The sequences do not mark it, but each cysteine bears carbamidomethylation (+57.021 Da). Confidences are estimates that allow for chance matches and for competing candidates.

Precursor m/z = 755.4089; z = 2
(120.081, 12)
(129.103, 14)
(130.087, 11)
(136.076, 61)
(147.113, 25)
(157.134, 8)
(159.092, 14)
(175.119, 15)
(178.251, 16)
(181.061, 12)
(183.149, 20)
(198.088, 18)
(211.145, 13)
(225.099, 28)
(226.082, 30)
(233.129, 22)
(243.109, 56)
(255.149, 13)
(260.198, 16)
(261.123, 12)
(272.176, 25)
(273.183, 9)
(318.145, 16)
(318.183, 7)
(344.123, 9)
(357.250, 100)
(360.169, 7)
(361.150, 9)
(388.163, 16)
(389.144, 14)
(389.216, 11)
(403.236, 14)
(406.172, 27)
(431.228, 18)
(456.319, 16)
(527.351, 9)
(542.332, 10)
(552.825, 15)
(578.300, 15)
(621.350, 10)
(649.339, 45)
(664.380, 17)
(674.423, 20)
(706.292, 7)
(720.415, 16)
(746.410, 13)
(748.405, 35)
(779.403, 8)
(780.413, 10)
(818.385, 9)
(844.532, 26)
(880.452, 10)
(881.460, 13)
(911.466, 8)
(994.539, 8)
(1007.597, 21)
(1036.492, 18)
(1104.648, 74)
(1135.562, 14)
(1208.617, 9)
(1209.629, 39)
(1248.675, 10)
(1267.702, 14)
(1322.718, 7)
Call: QNYPYGLFAVPLK (prob. 0.99)
Mods: none; Chemical formula: C74H108N16O18; Calculated mass: 1508.8028 Da; Explained intensity: 69%; Bonds covered: 10 of 12; Protein: Phenylacetate-coenzyme A ligase (Moth_2278, Q2RG74); Protein's organism: Moorella thermoacetica; Measured neutral mass: 1508.803 Da; Order not fixed by the main ion series: Q1-N2, G6-L7
Ions assigned: 357.250 -> y3; 1104.648 -> y10; 136.076 -> Imm-Y; 243.109 -> b2; 649.339 -> internal PYGLFA; 226.082 -> b2-NH3; 225.099 -> b2-H2O; 406.172 -> b3; 844.532 -> y8; 147.113 -> y1; 233.129 -> internal YP-CO; 1007.597 -> y9; 183.149 -> internal PL-CO; 674.423 -> y6; 431.228 -> internal PYGL; 1036.492 -> b9-H2O; 318.145 -> internal PYG; 388.163 -> b3-H2O; 456.319 -> y4; 260.198 -> y2; 552.825 -> y10++; 578.300 -> internal PYGLF; 129.103 -> y1-H2O; 1267.702 -> y11; 1135.562 -> b10-H2O; 389.144 -> b3-NH3; 211.145 -> internal PL; 746.410 -> parent-H2O++; 120.081 -> Imm-F; 261.123 -> internal YP; 389.216 -> internal GLFA; 130.087 -> y1-NH3; 818.385 -> b7-H2O; 527.351 -> y5; 706.292 -> b6-NH3; 318.183 -> internal GLF

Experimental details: Sampled organism(s): Moorella thermoacetica ATCC 39073. Sample details: strain: ATCC 39073. Enzymatic digestion was performed using trypsin. Tandem mass spectra were obtained on Orbitrap Fusion Lumos by means of HCD fragmentation.